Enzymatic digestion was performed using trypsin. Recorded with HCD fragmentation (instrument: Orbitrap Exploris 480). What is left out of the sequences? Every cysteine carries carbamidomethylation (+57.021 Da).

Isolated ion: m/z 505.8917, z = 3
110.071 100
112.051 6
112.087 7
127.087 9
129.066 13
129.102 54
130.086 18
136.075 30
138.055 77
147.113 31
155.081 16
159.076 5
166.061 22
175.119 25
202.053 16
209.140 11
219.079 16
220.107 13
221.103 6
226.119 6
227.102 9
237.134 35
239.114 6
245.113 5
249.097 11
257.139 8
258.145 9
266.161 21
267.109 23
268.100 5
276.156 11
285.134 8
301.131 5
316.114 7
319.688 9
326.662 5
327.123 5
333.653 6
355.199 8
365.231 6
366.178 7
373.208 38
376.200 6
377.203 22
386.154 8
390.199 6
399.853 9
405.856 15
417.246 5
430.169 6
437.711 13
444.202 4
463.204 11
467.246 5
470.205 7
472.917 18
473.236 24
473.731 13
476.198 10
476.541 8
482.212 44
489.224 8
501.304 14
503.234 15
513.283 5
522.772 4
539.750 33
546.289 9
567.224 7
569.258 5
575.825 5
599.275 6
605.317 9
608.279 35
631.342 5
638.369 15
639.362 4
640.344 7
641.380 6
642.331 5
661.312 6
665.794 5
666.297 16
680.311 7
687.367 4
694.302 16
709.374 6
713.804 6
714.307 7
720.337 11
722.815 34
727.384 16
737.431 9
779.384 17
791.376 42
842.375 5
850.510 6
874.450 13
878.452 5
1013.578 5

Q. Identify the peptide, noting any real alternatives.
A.
  AGGDHTCRDELER 0.99

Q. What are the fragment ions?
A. 110.071 immonium H, 112.087 immonium R-NH3, 129.066 b2, 175.119 y1, 417.246 y3, 463.204 y11+++, 482.212 y12+++, 489.224 y7++, 539.750 y8++, 546.289 y4, 599.275 y9-H2O++, 608.279 y9++, 661.312 y5, 665.794 y10++, 694.302 y11++, 713.804 y12-H2O++, 714.307 y12-NH3++, 722.815 y12++
Another precursor seems to contribute: VHEHYLVHKPEK/3 at m/z 505.94, with 147.113 y1, 237.134 b2, 276.156 y2, 366.178 b3, 373.208 y3, 501.304 y4, 503.234 b4, 666.297 b5, 737.431 y6, 779.384 b6, 850.510 y7, 878.452 b7, 1013.578 y8